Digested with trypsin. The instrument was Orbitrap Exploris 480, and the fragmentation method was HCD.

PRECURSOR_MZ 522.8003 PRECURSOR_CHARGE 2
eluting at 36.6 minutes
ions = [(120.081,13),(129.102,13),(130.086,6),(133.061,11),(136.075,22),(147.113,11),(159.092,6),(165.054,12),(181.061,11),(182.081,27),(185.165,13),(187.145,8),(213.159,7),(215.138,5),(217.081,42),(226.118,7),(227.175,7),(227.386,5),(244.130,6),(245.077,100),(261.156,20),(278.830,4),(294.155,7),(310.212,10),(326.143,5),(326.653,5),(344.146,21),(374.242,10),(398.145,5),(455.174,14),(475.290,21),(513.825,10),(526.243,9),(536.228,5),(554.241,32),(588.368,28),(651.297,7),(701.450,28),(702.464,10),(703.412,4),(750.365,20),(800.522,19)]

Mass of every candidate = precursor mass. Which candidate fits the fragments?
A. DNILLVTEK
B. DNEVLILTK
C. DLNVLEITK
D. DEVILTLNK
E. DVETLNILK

Answer: D (DEVILTLNK). The number of matched b and y ions is 1 for A, 1 for B, 1 for C, 9 for D and 3 for E.

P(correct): 0.99
Fragment ions:
m/z 147.11: y1
m/z 261.16: y2
m/z 374.24: y3
m/z 475.29: y4
m/z 588.37: y5
m/z 701.45: y6
m/z 800.52: y7
m/z 245.08: b2
m/z 344.15: b3
m/z 129.10: y1-18
m/z 130.09: y1-17
m/z 244.13: y2-17
m/z 217.08: a2
m/z 185.17: internal VI-28
m/z 187.15: internal LT-28
m/z 213.16: internal VI
m/z 215.14: internal LT
m/z 227.18: internal IL